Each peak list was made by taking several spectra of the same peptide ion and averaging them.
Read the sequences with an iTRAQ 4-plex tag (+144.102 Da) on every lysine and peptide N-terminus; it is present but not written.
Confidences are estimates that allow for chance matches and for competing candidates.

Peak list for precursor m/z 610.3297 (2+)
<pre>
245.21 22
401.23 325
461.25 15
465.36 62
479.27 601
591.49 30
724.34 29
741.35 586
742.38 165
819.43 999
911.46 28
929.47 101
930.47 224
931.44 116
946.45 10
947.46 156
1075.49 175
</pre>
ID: QQPAGDSTK
Estimated probability: 99%
Calculated monoisotopic mass: 1218.6448 Da | Protein match: Polyribonucleotide nucleotidyltransferase 1, chloroplastic (PNP1, Q8GZQ3) | Residues: 846-854 | Taxon: Arabidopsis thaliana | Stretches of unproven order: P3-D6, S7-T8
Peak annotations: a1 at 245.21 | b2 at 401.23 | y3-H2O at 461.25 | y8-H2O++ at 465.36 | y3 at 479.27 | b6-NH3 at 724.34 | b6 at 741.35 | b6 M+1 at 742.38 | y7 at 819.43 | b8-H2O at 911.46 | b8 at 929.47 | y8-NH3 at 930.47 | y8-NH3 M+1 at 931.44 | y8 at 947.46

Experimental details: The sample is from Arabidopsis thaliana. Method used for fragmentation: CID. Expect fragment mass errors of up to 0.5 m/z.